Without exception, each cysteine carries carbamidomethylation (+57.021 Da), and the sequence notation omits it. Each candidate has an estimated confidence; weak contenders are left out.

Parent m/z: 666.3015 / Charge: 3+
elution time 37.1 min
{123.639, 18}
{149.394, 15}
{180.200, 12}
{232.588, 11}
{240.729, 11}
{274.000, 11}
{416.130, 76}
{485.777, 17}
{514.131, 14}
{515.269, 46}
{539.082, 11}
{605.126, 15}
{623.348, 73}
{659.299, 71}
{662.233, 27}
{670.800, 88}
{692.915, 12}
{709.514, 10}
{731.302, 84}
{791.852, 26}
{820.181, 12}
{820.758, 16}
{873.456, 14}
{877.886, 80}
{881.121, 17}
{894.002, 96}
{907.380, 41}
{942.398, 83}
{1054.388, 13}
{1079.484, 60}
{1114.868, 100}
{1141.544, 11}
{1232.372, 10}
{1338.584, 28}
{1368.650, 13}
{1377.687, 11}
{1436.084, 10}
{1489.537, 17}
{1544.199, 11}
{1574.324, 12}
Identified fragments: y5 = 623.348, y9 = 1079.484, y11 = 1338.584, y13²⁺ = 791.852, y15²⁺ = 877.886, y16²⁺ = 942.398, b6 = 659.299
Peptide call: IEGDMIVCAAY[Phospho]AHELPK - strong
Mods: phosphorylation on Y11; Molecular formula: C84H134N21O29PS2; Theoretical neutral mass: 1995.8835 Da; Share of listed intensity explained: 32%; Backbone bonds with an ion: 6 of 16; Neutral mass: 1995.883 Da

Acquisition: Organism(s): Homo sapiens. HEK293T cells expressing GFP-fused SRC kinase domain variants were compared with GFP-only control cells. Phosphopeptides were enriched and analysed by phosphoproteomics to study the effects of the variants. Sample conditions: strain: HEK293T; material: cell lysate; extract: TiO2 phosphopeptide enrichment. Enzymatic digestion was performed using trypsin.